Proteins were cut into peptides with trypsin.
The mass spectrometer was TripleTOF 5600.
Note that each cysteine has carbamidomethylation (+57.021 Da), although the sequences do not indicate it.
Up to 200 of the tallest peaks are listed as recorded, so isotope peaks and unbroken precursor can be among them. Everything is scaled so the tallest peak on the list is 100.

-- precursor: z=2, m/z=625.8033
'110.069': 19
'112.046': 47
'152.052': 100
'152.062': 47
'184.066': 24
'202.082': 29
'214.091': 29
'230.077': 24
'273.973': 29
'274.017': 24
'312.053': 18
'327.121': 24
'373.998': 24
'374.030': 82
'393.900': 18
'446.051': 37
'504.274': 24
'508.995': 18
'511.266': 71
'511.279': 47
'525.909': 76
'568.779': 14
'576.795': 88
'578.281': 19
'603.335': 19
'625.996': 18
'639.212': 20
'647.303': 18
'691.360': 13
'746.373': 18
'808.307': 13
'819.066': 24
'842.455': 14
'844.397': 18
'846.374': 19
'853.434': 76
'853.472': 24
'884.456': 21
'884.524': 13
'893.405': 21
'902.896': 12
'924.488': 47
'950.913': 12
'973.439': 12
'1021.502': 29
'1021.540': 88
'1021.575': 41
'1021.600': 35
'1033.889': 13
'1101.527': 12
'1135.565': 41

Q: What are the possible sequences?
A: NDPASYVEVEK
Chance of being right: 99%

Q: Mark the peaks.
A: 202.082 a2, 230.077 b2, 504.274 y4, 511.266 y9^2+, 568.779 y10^2+, 603.335 y5, 853.434 y7, 1021.540 y9

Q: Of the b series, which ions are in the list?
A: b2.

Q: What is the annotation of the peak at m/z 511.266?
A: The signal at m/z 511.266 is annotated y9^2+: the last 9 residues (PASYVEVEK), charge 2+.

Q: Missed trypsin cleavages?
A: No missed cleavages.

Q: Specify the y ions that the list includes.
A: y4, y5, y7, y9 and y10.